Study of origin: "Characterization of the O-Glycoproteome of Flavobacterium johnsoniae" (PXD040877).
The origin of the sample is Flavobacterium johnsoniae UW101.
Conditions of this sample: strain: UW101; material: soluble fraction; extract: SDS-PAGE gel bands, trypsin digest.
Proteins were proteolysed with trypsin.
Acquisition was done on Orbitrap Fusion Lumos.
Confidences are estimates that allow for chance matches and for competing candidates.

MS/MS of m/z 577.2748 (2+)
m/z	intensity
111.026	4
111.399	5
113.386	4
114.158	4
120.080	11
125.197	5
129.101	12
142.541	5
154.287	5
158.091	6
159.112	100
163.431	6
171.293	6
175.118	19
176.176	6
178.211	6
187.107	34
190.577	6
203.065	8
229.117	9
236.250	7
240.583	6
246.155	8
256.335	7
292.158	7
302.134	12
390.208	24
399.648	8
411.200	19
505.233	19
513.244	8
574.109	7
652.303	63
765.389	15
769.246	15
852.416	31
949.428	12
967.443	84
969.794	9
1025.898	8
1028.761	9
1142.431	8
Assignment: SVDSLFDNTR
Reliability: 0.99
PTMs: none; Chemical formula: C48H76N14O19; Matched intensity: 68%; Bond coverage: 7 of 9; Peptide ends: one end was not made by the enzyme; Order taken from the database: S1-V2, N8-T9
Ion assignments: 120.080: imm. F, 158.091: y1-17, 159.112: a2, 175.118: y1, 187.107: b2, 203.065: internal DS, 302.134: b3, 390.208: y3, 505.233: y4, 652.303: y5, 765.389: y6, 852.416: y7, 949.428: y8-18, 967.443: y8